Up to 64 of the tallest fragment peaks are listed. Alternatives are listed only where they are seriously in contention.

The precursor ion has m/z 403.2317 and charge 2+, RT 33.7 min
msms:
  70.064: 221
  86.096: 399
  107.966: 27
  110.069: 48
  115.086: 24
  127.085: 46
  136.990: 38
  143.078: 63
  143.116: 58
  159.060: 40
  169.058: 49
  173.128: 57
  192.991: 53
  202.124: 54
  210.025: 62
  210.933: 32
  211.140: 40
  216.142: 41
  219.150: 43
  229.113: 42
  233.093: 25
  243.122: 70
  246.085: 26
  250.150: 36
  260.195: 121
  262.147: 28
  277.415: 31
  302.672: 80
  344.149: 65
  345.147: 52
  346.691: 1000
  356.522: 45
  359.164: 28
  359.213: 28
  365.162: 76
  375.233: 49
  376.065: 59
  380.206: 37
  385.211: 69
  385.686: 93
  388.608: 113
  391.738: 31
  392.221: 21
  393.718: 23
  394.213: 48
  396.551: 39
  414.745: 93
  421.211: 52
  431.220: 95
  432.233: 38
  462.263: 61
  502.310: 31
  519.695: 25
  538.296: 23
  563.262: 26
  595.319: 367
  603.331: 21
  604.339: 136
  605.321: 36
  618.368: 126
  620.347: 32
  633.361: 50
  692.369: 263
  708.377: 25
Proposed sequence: LPGYLSR
Reliability: secure, 98%
Mods: none; Calculated mass: 804.4494 Da; Intensity explained: 48%; Backbone bonds with an ion: 5 of 6
Annotation: 346.69: y6 2+, 86.10: imm(L/I), 595.32: y5, 692.37: y6, 70.06: imm(P), 431.22: b4, 375.23: y3, 211.14: b2, 250.15: b3-H2O, 262.15: y2, 538.30: y4

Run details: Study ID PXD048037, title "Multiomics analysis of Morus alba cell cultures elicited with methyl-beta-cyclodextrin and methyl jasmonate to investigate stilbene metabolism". Sample species: Morus alba. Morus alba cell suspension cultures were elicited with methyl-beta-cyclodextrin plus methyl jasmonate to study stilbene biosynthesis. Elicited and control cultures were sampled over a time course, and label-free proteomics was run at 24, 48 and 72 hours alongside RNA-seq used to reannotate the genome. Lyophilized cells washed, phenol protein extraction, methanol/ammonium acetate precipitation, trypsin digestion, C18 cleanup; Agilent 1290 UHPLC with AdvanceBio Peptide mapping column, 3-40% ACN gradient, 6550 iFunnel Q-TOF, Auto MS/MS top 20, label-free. Sample conditions: material: suspension culture cells; extract: total protein, phenol extraction, tryptic digest; time: 72 h. Protease for the digest: trypsin. The spectra come from 6550 iFunnel Q-TOF LC/MS, and fragmentation was by CID.